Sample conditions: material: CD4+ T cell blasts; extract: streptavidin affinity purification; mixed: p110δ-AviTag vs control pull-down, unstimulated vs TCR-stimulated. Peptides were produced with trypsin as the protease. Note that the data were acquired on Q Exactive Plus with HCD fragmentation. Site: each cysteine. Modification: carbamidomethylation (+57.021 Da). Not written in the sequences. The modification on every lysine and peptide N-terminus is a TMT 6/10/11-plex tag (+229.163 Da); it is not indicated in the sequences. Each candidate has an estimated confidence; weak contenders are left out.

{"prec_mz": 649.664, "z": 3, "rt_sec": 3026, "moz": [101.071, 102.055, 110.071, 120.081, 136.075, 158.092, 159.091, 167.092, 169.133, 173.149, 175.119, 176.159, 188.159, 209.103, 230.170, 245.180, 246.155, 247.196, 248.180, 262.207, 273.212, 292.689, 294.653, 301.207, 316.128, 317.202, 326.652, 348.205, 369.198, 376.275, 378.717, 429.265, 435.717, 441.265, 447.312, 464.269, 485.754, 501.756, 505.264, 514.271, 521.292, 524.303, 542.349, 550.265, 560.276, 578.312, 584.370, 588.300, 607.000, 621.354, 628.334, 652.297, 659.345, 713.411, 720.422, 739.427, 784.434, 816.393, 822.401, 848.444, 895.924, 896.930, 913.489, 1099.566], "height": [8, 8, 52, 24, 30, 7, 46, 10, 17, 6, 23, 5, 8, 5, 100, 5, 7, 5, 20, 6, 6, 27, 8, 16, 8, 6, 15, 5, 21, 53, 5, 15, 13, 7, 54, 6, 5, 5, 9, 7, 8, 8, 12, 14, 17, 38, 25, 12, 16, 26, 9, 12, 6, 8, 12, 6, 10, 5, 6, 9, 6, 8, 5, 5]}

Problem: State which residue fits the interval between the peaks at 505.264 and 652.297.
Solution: Here the gap is 147.033, a match for methionine (M) with oxidation with its residue mass of 147.035.

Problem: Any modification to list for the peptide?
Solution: Yes (oxidation on M1 and oxidation on M3).

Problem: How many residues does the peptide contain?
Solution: Peptide length = 12 residues.

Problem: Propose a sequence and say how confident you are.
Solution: M(+15.99)QM(+15.99)PVWEAEHAK 99%

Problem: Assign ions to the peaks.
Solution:
y1	376.275
y2	447.312
y3	584.370
y3 2+	292.689
y4	713.411
y6	913.489
y7	1099.566
b2	505.264
b3	652.297
y4-H2O 2+	348.205
b2-CH4SO	441.265
b3-CH4SO	588.300
parent-CH4SO 3+	628.334
immonium Q	101.071
immonium E	102.055
immonium H	110.071
immonium W	159.091
whole tag	230.170

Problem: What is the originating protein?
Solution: Zinc finger protein 62 (Zfp62, Q8C827), residues 887 to 898.